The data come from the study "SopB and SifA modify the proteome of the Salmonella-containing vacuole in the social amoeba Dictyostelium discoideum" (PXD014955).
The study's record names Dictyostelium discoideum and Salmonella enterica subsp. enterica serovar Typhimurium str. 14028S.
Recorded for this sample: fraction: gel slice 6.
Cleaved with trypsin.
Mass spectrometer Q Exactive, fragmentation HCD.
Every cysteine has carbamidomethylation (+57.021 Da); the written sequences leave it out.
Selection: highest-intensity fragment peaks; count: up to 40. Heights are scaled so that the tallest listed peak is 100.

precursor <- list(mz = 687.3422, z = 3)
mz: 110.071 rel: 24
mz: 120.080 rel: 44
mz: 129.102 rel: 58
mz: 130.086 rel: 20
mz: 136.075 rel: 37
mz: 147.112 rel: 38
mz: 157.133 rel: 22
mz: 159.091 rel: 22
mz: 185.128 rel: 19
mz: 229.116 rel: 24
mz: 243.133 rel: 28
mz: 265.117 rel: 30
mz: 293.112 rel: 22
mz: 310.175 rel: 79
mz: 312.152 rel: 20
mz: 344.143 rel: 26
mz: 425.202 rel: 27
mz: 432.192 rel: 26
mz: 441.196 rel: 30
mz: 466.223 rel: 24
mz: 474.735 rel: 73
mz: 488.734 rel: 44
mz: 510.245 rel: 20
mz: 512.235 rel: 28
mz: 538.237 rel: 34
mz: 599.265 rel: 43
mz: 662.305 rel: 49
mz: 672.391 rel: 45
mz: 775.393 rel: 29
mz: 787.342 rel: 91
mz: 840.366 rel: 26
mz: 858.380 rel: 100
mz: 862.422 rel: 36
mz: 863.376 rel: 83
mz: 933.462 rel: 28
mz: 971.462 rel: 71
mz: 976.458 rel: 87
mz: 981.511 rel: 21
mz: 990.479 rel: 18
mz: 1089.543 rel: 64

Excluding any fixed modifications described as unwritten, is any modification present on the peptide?
No, none.

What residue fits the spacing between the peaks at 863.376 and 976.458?
With a residue mass of 113.084, leucine or isoleucine (L/I) matches the gap of 113.082.

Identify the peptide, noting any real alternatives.
VDWHPNNLLLATSSSDYK
Match probability: 0.99

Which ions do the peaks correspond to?
immonium H (110.071), y1-H2O (129.102), y1-NH3 (130.086), immonium Y (136.075), y1 (147.112), internal-LA-CO (157.133), immonium W (159.091), internal-LA (185.128), y2 (310.175), y3 (425.202), b7^2+ (432.192), b8^2+ (488.734), a4 (510.245), y4 (512.235), b4 (538.237), y5 (599.265), y7 (787.342), y8-H2O (840.366), y8 (858.380), b7 (863.376), y9 (971.462), b8 (976.458), b9 (1089.543)

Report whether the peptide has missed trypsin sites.
No missed cleavages.

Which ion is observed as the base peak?
m/z 858.380 represents y8, namely the last 8 residues (ATSSSDYK), charge 1+.

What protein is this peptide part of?
Actin-related protein 2/3 complex subunit 1 (arcA, O96622, Dictyostelium discoideum), residues 149 to 166.

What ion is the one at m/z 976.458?
mz=976.458; ion=b8; description=the first 8 residues (VDWHPNNL), charge 1+